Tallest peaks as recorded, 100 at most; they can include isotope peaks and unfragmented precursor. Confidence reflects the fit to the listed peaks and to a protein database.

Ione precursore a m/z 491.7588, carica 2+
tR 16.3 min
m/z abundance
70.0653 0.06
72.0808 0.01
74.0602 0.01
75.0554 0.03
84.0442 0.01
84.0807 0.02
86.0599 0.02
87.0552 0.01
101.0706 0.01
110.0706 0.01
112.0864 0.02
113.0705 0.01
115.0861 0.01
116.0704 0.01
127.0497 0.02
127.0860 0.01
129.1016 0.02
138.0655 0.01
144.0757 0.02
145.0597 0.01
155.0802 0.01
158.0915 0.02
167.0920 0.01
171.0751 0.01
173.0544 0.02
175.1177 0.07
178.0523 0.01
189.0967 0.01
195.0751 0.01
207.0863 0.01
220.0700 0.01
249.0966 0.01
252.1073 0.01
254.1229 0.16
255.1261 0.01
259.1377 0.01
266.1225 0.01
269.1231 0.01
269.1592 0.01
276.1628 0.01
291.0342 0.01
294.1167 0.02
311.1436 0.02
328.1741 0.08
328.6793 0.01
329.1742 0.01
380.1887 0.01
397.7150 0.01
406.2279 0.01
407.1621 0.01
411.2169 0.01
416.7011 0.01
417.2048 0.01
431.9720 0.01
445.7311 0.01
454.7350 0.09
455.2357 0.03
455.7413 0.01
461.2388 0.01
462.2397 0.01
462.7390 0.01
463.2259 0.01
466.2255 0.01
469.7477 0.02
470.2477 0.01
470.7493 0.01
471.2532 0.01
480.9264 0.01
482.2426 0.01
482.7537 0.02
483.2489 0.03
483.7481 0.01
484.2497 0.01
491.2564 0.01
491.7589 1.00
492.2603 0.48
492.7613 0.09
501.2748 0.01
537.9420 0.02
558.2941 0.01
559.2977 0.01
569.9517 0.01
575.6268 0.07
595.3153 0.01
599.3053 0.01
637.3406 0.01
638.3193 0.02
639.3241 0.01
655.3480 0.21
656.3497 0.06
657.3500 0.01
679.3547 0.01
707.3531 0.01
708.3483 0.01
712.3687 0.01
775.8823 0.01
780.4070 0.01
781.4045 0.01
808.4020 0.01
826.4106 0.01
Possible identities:
1. [+57.0215]-NRPGPQTR 0.85
Modifications: carbamidomethylation on the N-terminus; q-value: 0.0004; Protein: Protein arginine N-methyltransferase 5 (PRMT5, O14744); Position in protein: 61-68; Measured neutral mass: 981.503 Da; Order taken from the database: P5-Q6
Annotation: 175.12 is y1; 276.16 is y2; 501.27 is y4; 558.29 is y5; 655.35 is y6; 406.23 is y7++; 328.17 is b2; 482.24 is b4; 707.35 is b6; 808.40 is b7; 158.09 is y1-NH3; 259.14 is y2-NH3; 637.34 is y6-H2O; 638.32 is y6-NH3; 397.72 is y7-NH3++; 311.14 is b2-NH3; 144.08 is a1; 679.35 is a6; 780.41 is a7; 482.75 is parent-H2O++; 483.25 is parent-NH3++; 491.76 is parent++; 127.09 is internal PG-CO; 155.08 is internal PG; 380.19 is internal PGPQ; 70.07 is P immonium; 74.06 is T immonium; 84.04 is Q-NH3 immonium; 87.06 is N immonium; 101.07 is Q immonium; 112.09 is R-NH3 immonium; 329.17 is b2 M+1; 483.75 is parent-NH3++ M+1; 484.25 is parent-NH3++ M+2; 492.26 is parent++ M+1; 492.76 is parent++ M+2; 559.30 is y5 M+1; 639.32 is y6-NH3 M+1; 656.35 is y6 M+1; 657.35 is y6 M+2; 781.40 is a7 M+1

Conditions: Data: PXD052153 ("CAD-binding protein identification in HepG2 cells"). Source organism: Homo sapiens. Experimental condition: strain: HepG2; material: cell lysate; genotype: stable expression of FLAG-tagged CAD; treatment: pull-down with bait FLAG-CAD; extract: anti-FLAG M2 affinity purification, on-bead tryptic digest. Cleaved with trypsin. MS2 spectra: HCD, acquired on Q Exactive.